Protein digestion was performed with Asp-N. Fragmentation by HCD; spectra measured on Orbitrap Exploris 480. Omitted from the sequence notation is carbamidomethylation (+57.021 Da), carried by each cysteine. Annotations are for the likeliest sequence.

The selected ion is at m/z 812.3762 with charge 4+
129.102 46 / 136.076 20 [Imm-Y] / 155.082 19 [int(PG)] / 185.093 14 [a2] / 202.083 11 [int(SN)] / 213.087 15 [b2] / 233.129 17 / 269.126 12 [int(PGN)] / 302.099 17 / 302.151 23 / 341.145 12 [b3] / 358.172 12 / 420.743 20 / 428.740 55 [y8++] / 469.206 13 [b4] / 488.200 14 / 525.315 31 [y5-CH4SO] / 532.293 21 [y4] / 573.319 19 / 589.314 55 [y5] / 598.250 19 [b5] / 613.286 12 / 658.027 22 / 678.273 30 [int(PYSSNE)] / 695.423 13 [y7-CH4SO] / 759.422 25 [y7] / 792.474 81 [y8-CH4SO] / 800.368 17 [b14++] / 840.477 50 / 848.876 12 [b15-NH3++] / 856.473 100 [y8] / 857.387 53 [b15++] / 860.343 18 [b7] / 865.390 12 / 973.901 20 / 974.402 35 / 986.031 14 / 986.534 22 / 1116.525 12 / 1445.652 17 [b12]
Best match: DPQQEDFLQGRMPGNPYSSNEPGIGPLM[Oxidation]R
Probability: 0.90
Molecular formula: C138H212N40O47S2; Monoisotopic mass: 3245.4870 Da; Explained intensity: 64%; Bonds covered: 12 of 28; Observed mass: 3245.476 Da